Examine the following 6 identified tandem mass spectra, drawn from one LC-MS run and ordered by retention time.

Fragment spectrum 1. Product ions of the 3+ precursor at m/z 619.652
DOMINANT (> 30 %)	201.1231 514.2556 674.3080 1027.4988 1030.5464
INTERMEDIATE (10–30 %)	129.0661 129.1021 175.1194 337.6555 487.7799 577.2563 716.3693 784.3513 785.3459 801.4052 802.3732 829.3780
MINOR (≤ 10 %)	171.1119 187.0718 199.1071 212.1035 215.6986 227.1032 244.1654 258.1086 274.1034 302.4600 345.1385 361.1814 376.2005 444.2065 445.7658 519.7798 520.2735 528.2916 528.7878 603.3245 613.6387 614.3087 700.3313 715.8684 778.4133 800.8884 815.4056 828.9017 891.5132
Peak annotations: 175.1194 -> y1, 361.1814 -> y3, 577.2563 -> y5, 674.3080 -> y6, 337.6555 -> y6^2, 802.3732 -> y7, 800.8884 -> y14^2, 528.2916 -> b4, 784.3513 -> y7-18, 785.3459 -> y7-17, 778.4133 -> b7-17, 891.5132 -> b8-17, 445.7658 -> b8-18^2, 519.7798 -> b9-17^2, 613.6387 -> parent-18^3, 274.1034 -> int SEG
ID: QKDRPVAIM(ox)QPSEGER
Estimated confidence: 90%
Next best: -
Formula: C76H129N25O27S; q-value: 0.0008; Measured neutral mass: 1855.934 Da

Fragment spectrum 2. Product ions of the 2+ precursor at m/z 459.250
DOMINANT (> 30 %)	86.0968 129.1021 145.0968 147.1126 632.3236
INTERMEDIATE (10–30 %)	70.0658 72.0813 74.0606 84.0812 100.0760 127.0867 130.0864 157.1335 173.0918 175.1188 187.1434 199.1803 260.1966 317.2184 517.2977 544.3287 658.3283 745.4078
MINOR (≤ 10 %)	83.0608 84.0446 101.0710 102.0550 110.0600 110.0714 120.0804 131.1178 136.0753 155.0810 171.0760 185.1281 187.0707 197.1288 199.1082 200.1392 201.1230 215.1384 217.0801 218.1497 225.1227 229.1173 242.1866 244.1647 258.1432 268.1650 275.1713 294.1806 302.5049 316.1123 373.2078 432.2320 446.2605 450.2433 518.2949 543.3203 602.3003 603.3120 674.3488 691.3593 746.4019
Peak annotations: 147.1126 -> y1, 218.1497 -> y2, 317.2184 -> y3, 446.2605 -> y4, 517.2977 -> y5, 632.3236 -> y6, 745.4078 -> y7, 373.2078 -> y7^2, 173.0918 -> b2, 129.1021 -> y1-18, 130.0864 -> y1-17, 200.1392 -> y2-18, 201.1230 -> y2-17, 155.0810 -> b2-18, 268.1650 -> b3-18, 145.0968 -> a2, 450.2433 -> parent-18^2, 187.0707 -> int DA, 187.1434 -> int TL-28, 197.1288 -> int TL-18, 215.1384 -> int TL, 229.1173 -> int LD, 316.1123 -> int DAE, 72.0813 -> immonium V, 74.0606 -> immonium T, 84.0446 -> immonium E-18, 84.0812 -> immonium K-17, 86.0968 -> immonium L/I, 102.0550 -> immonium E
ID: ATLDAEVAK
Estimated confidence: 99%
Next best: -
Formula: C39H68N10O15; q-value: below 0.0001; Measured neutral mass: 916.485 Da

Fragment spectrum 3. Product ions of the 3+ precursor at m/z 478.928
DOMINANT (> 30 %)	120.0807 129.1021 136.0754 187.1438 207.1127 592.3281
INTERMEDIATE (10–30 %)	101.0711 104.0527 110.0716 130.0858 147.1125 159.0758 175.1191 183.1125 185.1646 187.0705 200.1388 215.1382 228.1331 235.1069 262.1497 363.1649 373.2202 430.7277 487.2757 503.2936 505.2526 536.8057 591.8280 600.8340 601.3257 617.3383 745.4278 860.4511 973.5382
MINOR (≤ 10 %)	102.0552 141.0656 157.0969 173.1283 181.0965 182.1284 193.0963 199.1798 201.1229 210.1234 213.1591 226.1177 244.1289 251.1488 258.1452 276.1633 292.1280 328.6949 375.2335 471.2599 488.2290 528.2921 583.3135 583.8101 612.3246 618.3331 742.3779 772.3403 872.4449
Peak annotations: 175.1191 -> y1, 262.1497 -> y2, 375.2335 -> y3, 503.2936 -> y4, 617.3383 -> y5, 745.4278 -> y6, 373.2202 -> y6^2, 860.4511 -> y7, 430.7277 -> y7^2, 973.5382 -> y8, 487.2757 -> y8^2, 536.8057 -> y9^2, 600.8340 -> y10^2, 235.1069 -> b2, 363.1649 -> b3, 528.2921 -> y9-17^2, 591.8280 -> y10-18^2, 592.3281 -> y10-17^2, 207.1127 -> a2, 173.1283 -> int IS-28, 183.1125 -> int IS-18, 185.1646 -> int VL-28, 200.1388 -> int QV-28, 201.1229 -> int IS, 213.1591 -> int VL, 228.1331 -> int QV, 244.1289 -> int DK, 292.1280 -> int YQ, 101.0711 -> immonium Q, 136.0754 -> immonium Y
ID: AYQVLDKNQISR
Estimated confidence: 99%
Next best: -
Formula: C62H103N19O20; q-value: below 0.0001; Measured neutral mass: 1433.762 Da

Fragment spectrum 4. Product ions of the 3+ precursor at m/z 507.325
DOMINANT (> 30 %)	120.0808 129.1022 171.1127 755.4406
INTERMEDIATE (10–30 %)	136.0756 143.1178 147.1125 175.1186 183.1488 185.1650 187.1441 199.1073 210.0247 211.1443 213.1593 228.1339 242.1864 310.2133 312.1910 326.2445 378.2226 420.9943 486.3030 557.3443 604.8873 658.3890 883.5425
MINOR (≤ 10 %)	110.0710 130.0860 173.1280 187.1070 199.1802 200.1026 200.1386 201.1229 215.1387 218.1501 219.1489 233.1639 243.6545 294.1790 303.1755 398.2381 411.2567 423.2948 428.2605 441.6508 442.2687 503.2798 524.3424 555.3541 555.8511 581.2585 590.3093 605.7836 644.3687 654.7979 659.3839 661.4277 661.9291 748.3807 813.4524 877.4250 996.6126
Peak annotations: 175.1186 -> y1, 486.3030 -> y4, 243.6545 -> y4^2, 557.3443 -> y5, 658.3890 -> y6, 755.4406 -> y7, 378.2226 -> y7^2, 883.5425 -> y8, 442.2687 -> y8^2, 996.6126 -> y9, 555.3541 -> y10^2, 604.8873 -> y11^2, 661.4277 -> y12^2, 199.1073 -> b2, 312.1910 -> b3, 411.2567 -> b4, 524.3424 -> b5, 294.1790 -> b3-18, 171.1127 -> a2, 310.2133 -> int PIV, 326.2445 -> int IVL, 398.2381 -> int KPTA, 423.2948 -> int PIVL, 555.8511 -> y10^2 isotope, 661.9291 -> y12^2 isotope
ID: TPIVLLKPTAPTLR
Estimated confidence: 99%
Next best: -
Formula: C71H126N18O18; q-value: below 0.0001; Measured neutral mass: 1518.953 Da

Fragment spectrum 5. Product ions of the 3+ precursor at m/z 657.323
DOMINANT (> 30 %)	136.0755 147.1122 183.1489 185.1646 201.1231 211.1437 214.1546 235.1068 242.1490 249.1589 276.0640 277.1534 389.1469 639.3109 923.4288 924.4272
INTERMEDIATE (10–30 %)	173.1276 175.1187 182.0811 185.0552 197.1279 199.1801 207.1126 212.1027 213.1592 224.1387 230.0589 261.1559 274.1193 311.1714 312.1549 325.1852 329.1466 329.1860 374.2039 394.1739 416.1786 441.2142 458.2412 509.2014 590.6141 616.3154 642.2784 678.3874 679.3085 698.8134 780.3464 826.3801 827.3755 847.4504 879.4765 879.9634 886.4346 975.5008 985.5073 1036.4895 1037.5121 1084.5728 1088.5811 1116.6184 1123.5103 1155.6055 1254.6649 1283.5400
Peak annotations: 147.1122 -> y1, 261.1559 -> y2, 616.3154 -> y5, 1036.4895 -> y8, 1123.5103 -> y9, 1283.5400 -> y10, 642.2784 -> y10^2, 698.8134 -> y11^2, 780.3464 -> y12^2, 590.6141 -> y14^3, 201.1231 -> b2, 847.4504 -> b7, 173.1276 -> a2, 136.0755 -> immonium Y
ID: LSPLYLC(cam)SYEQHAFNK
Estimated confidence: 99%
Next best: -
Formula: C90H132N22O26S; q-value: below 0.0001; Measured neutral mass: 1968.947 Da

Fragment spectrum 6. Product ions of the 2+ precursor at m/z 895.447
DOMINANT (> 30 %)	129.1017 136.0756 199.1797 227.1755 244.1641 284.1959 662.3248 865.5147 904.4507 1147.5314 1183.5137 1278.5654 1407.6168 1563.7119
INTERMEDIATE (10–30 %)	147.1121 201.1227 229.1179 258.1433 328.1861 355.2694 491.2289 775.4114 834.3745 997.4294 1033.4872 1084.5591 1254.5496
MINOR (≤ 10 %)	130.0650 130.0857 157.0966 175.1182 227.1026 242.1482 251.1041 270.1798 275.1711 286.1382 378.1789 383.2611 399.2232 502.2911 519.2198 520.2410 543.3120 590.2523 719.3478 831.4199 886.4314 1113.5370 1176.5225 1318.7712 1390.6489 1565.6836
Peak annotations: 147.1121 -> y1, 275.1711 -> y2, 502.2911 -> y4, 662.3248 -> y5, 775.4114 -> y6, 904.4507 -> y7, 1033.4872 -> y8, 1147.5314 -> y9, 1278.5654 -> y10, 1407.6168 -> y11, 1563.7119 -> y13, 227.1755 -> b2, 284.1959 -> b3, 383.2611 -> b4, 886.4314 -> b8, 129.1017 -> y1-18, 130.0857 -> y1-17, 258.1433 -> y2-17, 199.1797 -> a2, 355.2694 -> a4, 157.0966 -> int GV, 201.1227 -> int VE-28, 229.1179 -> int VE, 242.1482 -> int LQ, 270.1798 -> int IGV, 286.1382 -> int GVE, 399.2232 -> int IGVE
ID: IIGVEMNEELC(cam)NLQK
Estimated confidence: 99%
Next best: -
Formula: C75H128N20O26S2; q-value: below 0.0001; Measured neutral mass: 1788.879 Da

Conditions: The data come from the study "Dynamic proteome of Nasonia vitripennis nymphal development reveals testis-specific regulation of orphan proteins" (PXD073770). Sample species: Nasonia vitripennis. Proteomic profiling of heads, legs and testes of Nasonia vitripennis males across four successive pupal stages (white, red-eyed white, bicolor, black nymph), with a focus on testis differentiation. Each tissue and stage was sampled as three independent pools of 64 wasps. Digestion was done with trypsin. Spectrometer: Q Exactive HF.